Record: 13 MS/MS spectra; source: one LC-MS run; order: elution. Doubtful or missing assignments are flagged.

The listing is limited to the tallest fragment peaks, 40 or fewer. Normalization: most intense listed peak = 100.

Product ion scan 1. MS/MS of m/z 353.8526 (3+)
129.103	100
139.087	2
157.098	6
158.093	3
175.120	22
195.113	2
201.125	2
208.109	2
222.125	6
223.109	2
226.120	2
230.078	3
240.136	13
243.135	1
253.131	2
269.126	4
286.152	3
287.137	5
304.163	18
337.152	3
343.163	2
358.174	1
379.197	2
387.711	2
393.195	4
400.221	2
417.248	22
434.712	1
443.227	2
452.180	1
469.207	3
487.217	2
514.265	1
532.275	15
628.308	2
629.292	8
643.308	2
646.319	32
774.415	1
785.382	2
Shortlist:
1. GVEKNDLER, probability 99%
Assignments:
129.10: a(2)
139.09: b(2)-H2O
157.10: b(2)
158.09: y(1)-NH3
175.12: y(1)
230.08: ND internal
243.14: LE internal
286.15: y(2)-H2O
287.14: y(2)-NH3
304.16: y(2)
343.16: NDL internal
358.17: KND internal
379.20: y(6)-NH3++
387.71: y(6)++
400.22: y(3)-NH3
417.25: y(3)
434.71: b(8)-NH3++
487.22: EKND internal
514.27: y(4)-H2O
532.28: y(4)
628.31: y(5)-H2O
629.29: y(5)-NH3
643.31: b(6)
646.32: y(5)
774.42: y(6)

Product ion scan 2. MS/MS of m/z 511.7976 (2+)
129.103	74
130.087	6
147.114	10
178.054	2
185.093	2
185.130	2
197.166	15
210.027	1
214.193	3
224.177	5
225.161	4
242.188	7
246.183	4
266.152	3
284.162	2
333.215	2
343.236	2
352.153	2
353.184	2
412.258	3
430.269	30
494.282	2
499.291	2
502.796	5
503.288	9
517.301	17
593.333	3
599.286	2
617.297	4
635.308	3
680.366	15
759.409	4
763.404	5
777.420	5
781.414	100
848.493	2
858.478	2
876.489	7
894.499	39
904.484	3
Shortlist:
1. KITYSPSVK, probability 99%
Assignments:
129.10: y(1)-H2O
130.09: y(1)-NH3
147.11: y(1)
185.09: SP internal
214.19: a(2)
224.18: b(2)-H2O
225.16: b(2)-NH3
242.19: b(2)
246.18: y(2)
266.15: PSV-H2O internal
284.16: PSV internal
333.22: y(3)
343.24: b(3)
352.15: TYS internal
412.26: y(4)-H2O
430.27: y(4)
499.29: y(5)-H2O
502.80: p-H2O++
503.29: p-NH3++
517.30: y(5)
593.33: b(5)
680.37: y(6)
759.41: b(7)-H2O
763.40: y(7)-H2O
777.42: b(7)
781.41: y(7)
848.49: a(8)
858.48: b(8)-H2O
876.49: b(8)
894.50: y(8)

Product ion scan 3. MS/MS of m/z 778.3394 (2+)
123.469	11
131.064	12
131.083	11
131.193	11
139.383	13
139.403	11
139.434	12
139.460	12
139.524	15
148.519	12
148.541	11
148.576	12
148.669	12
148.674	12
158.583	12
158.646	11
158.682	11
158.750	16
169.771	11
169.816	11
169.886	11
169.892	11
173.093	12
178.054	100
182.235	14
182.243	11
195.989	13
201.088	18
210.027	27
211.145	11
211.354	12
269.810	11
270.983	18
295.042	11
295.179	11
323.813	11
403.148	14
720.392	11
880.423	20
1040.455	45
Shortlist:
1. AESDIC[Carbamidomethyl]C[Carbamidomethyl]TSSNAIK, probability 90%
Assignments:
173.09: a(2)
201.09: b(2)
403.15: b(4)
720.39: y(7)
880.42: y(8)
1040.46: y(9)

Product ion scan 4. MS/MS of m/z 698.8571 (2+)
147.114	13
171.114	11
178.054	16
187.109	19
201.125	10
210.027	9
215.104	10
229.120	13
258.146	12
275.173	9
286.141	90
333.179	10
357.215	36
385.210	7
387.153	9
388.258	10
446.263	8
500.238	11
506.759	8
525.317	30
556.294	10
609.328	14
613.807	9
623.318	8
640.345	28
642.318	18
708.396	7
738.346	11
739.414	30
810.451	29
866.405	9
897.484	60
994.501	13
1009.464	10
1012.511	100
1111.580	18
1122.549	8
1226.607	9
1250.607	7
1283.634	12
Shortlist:
1. LGDVDSAVDHLQK, probability 99%
Assignments:
147.11: y(1)
171.11: b(2)
187.11: DV-CO internal
215.10: DV internal
258.15: a(3)
275.17: y(2)
286.14: b(3)
357.22: a(4)
385.21: b(4)
387.15: GDVD internal
388.26: y(3)
500.24: b(5)
506.76: y(9)++
525.32: y(4)
556.29: y(10)++
613.81: y(11)++
623.32: y(5)-NH3
640.35: y(5)
642.32: y(12)++
739.41: y(6)
810.45: y(7)
897.48: y(8)
994.50: y(9)-H2O
1009.46: b(10)
1012.51: y(9)
1111.58: y(10)
1122.55: b(11)
1226.61: y(11)
1250.61: b(12)
1283.63: y(12)

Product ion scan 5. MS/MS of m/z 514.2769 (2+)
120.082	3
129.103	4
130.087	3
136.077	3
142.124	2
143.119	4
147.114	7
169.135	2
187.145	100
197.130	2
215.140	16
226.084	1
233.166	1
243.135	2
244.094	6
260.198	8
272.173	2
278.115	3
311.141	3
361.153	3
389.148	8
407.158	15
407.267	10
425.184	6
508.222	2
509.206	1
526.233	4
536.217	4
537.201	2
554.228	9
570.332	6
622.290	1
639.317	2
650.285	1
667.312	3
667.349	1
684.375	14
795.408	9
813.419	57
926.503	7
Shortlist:
1. TLENYFIK, probability 99%
Assignments:
120.08: Imm-F
129.10: y(1)-H2O
130.09: y(1)-NH3
136.08: Imm-Y
147.11: y(1)
187.15: a(2)
197.13: b(2)-H2O
215.14: b(2)
226.08: EN-H2O internal
243.14: LE internal
244.09: EN internal
260.20: y(2)
278.12: NY internal
311.14: YF internal
389.15: ENY-H2O internal
407.16: ENY internal
407.27: y(3)
425.18: NYF internal
554.23: ENYF internal
570.33: y(4)
667.35: y(5)-NH3
684.38: y(5)
795.41: y(6)-H2O
813.42: y(6)
926.50: y(7)

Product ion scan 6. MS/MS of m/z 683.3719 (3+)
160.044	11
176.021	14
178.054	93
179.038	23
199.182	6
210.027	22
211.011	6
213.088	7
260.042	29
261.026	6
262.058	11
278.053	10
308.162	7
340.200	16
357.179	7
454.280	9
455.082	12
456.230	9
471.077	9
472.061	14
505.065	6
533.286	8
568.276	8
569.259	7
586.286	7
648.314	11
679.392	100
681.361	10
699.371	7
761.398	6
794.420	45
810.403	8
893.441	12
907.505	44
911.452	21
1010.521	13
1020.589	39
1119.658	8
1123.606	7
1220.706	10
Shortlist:
1. QTIENIETVLIDPQGHIK, probability 99%
Assignments:
213.09: b(2)-NH3
340.20: y(6)++
357.18: IEN internal
454.28: y(4)
533.29: PQGHI internal
568.28: b(5)-H2O
569.26: b(5)-NH3
586.29: b(5)
679.39: y(6)
681.36: b(6)-H2O
699.37: b(6)
794.42: y(7)
810.40: b(7)-H2O
907.51: y(8)
911.45: b(8)-H2O
1010.52: b(9)-H2O
1020.59: y(9)
1119.66: y(10)
1123.61: b(10)-H2O
1220.71: y(11)

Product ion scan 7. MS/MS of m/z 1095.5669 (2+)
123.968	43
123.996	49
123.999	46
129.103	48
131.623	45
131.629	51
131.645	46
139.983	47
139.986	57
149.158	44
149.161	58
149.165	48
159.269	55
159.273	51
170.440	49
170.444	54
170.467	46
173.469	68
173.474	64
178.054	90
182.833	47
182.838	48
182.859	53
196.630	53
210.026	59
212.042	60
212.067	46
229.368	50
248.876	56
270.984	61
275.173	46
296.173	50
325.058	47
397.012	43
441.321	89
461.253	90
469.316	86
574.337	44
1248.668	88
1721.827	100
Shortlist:
1. KINLPDC[Carbamidomethyl]TPEATIYLWQK, probability 90%
Assignments:
129.10: y(1)-H2O
275.17: y(2)
441.32: a(4)
461.25: y(3)
469.32: b(4)
574.34: y(4)
1248.67: y(10)
1721.83: y(14)

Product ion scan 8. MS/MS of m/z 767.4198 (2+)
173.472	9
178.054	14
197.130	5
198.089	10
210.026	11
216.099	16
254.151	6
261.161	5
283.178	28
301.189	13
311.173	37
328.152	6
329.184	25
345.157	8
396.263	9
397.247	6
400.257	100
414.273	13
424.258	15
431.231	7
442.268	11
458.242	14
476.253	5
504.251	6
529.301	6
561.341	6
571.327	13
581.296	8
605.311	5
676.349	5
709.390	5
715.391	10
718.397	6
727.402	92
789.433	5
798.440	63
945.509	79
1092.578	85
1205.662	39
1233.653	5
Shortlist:
1. GGTILFFAPTEPGVK, probability 99%
Assignments:
198.09: b(3)-H2O
216.10: b(3)
254.15: PGV internal
261.16: LF internal
301.19: a(4)
311.17: b(4)-H2O
328.15: PTE internal
329.18: b(4)
400.26: y(4)
414.27: a(5)
424.26: b(5)-H2O
442.27: b(5)
529.30: y(5)
571.33: b(6)-H2O
581.30: PTEPGV internal
709.39: y(7)-H2O
718.40: b(7)-H2O
727.40: y(7)
789.43: b(8)-H2O
798.44: y(8)
945.51: y(9)
1092.58: y(10)
1205.66: y(11)

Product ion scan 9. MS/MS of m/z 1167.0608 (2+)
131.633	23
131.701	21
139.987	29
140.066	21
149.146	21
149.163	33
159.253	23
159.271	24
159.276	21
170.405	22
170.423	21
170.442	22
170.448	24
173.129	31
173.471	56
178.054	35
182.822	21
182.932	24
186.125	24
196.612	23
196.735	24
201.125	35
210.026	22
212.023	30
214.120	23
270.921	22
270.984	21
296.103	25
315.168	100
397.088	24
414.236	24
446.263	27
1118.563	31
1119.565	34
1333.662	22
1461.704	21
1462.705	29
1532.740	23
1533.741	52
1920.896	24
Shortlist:
1. SINVSGGWAEDVTDDELVEGIK, probability 90%
Assignments:
173.13: a(2)
201.13: b(2)
315.17: b(3)
414.24: b(4)
446.26: y(4)
1118.56: y(10)
1119.57: y(10) 13C
1461.70: y(13)
1462.71: y(13) 13C
1532.74: y(14)

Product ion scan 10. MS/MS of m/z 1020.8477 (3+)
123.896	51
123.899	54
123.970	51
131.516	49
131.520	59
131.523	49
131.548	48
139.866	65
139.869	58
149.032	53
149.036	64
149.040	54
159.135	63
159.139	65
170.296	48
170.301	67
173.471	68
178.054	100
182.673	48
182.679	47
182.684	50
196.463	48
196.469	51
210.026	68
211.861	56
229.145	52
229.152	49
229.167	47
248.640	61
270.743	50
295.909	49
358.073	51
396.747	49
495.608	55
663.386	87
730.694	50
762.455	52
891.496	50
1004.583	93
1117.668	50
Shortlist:
1. SYAGEGEVHSANNILQGSEIIEVGALQFK, probability 60%
Assignments:
663.39: y(6)
762.46: y(7)
891.50: y(8)
1004.58: y(9)
1117.67: y(10)

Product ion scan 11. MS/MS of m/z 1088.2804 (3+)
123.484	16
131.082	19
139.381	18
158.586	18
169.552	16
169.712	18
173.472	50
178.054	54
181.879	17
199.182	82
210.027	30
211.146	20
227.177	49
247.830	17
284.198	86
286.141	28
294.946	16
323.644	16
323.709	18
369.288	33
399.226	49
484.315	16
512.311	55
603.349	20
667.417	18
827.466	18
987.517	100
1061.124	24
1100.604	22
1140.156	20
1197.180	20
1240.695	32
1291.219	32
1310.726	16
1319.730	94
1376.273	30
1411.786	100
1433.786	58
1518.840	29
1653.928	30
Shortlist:
1. IIGIDLGTSNSAAAVLIGGKPTIIPSAEGATIGGK, probability 90%
Assignments:
131.08: y(3)++
199.18: a(2)
211.15: IP internal
227.18: b(2)
284.20: b(3)
286.14: GID internal
399.23: IGID internal
484.32: a(5)
512.31: b(5)
603.35: y(7)
827.47: y(18)++
987.52: y(11)
1061.12: y(23)++
1100.60: y(12)
1140.16: y(25)++
1197.18: y(26)++
1240.70: y(27)++
1291.22: y(28)++
1310.73: y(29)-H2O++
1319.73: y(29)++
1376.27: y(30)++
1411.79: y(15)
1433.79: y(31)++
1518.84: y(33)++
1653.93: y(18)

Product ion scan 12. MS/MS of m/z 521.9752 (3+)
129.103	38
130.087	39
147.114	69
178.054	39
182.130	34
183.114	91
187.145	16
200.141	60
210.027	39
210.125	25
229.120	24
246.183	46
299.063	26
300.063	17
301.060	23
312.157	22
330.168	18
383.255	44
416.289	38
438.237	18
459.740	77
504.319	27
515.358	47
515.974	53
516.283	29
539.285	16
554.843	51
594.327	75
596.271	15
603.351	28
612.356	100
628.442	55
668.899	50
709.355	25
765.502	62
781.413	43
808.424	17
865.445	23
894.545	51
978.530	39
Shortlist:
1. QVIDTLEHLVGIVK, probability 99%
Assignments:
129.10: y(1)-H2O
130.09: y(1)-NH3
147.11: y(1)
200.14: a(2)
210.13: b(2)-H2O
229.12: ID internal
246.18: y(2)
312.16: IDT-H2O internal
330.17: IDT internal
383.26: y(7)++
416.29: y(4)
438.24: b(4)-H2O
459.74: b(8)-H2O++
504.32: y(9)++
515.36: y(5)
515.97: p-H2O+++
516.28: b(9)-H2O++
539.29: b(5)-H2O
554.84: y(10)++
594.33: b(11)-H2O++
603.35: y(11)-H2O++
612.36: y(11)++
628.44: y(6)
668.90: y(12)++
765.50: y(7)
781.41: b(7)-H2O
894.55: y(8)

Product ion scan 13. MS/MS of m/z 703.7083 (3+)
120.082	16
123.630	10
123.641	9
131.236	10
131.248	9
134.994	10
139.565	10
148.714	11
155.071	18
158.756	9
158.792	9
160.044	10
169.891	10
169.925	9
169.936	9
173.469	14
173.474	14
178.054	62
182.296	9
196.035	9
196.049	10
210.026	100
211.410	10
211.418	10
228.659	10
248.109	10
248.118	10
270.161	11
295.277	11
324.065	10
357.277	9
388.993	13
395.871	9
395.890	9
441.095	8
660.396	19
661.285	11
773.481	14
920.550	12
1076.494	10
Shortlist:
1. LSSQPLDGYDLFILEAISK, probability 60%
Assignments:
120.08: Imm-F
660.40: y(6)
773.48: y(7)
920.55: y(8)
1076.49: b(10)

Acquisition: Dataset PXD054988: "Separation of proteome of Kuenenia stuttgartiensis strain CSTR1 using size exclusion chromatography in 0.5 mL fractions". Taxon: Candidatus Kuenenia stuttgartensis. Experimental condition: run type: fraction series; strain: CSTR1; material: cell extract; extract: size exclusion fraction F18 (0.5 mL); fraction: F18. The protease used was trypsin. Instrument: Orbitrap Fusion; fragmentation: HCD.